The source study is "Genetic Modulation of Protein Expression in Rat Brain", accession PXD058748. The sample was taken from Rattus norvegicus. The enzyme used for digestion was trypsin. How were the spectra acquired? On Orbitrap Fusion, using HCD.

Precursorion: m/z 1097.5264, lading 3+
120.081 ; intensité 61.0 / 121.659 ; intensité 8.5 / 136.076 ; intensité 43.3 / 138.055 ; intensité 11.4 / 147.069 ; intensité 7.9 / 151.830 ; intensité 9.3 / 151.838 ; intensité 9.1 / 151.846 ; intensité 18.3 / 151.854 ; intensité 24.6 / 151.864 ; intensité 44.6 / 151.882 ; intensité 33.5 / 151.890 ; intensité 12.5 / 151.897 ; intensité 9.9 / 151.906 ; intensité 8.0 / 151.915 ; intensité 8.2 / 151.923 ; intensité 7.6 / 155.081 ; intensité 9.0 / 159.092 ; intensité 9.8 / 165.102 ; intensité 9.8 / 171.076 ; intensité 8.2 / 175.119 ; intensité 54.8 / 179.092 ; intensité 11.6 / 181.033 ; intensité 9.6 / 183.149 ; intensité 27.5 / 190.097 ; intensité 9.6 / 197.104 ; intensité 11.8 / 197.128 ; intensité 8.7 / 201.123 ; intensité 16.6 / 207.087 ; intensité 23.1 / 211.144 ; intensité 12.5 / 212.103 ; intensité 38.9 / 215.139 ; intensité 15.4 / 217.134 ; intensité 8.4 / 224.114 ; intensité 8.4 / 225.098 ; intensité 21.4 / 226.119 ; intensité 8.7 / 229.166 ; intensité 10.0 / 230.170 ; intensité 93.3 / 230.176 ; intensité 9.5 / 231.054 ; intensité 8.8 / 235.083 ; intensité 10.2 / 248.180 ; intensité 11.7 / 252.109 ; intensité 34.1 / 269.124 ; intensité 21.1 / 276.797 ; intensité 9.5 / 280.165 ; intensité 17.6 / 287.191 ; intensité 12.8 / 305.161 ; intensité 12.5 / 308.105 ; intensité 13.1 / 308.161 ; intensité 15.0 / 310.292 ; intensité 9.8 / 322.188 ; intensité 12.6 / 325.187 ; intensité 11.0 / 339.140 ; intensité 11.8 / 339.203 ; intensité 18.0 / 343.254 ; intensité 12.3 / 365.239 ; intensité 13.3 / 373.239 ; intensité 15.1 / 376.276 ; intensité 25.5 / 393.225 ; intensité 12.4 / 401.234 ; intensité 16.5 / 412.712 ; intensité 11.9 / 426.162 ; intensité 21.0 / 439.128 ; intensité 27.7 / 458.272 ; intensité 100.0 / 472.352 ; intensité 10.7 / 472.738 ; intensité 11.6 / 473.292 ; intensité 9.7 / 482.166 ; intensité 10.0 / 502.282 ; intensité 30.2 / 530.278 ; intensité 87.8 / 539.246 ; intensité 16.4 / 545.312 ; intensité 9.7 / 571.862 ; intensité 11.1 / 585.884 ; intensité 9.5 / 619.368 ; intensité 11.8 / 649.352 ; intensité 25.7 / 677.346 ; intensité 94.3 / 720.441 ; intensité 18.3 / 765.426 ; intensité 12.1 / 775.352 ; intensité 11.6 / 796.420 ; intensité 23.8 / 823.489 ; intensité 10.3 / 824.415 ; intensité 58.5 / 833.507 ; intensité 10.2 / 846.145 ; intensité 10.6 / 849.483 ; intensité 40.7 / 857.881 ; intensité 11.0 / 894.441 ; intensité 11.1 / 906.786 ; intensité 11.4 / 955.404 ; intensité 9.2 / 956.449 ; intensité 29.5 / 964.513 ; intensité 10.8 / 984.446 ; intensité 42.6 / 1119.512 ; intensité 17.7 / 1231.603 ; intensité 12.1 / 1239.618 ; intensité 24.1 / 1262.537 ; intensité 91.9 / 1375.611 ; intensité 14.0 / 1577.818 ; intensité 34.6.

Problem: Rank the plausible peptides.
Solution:
1. [TMT6plex]-GNEFFC[Carbamidomethyl]YDLSHNPIQSSTDEITLAFR (prob. 99%)

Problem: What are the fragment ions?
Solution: 175.119 = y1, 322.188 = y2, 393.225 = y3, 720.441 = y6, 849.483 = y7, 964.513 = y8, 1239.618 = y11, 1577.818 = y14, 287.191 = b1, 401.234 = b2, 530.278 = b3, 677.346 = b4, 824.415 = b5, 984.446 = b6, 1262.537 = b8, 1375.611 = b9, 305.161 = y2-NH3, 373.239 = a2, 502.282 = a3, 649.352 = a4, 796.420 = a5, 956.449 = a6, 325.187 = NPI internal, 339.140 = SHN internal, 339.203 = PIQ internal, 439.128 = C[Carbamidomethyl]YD internal, 120.081 = Imm-F, 136.076 = Imm-Y, 230.170 = tag ion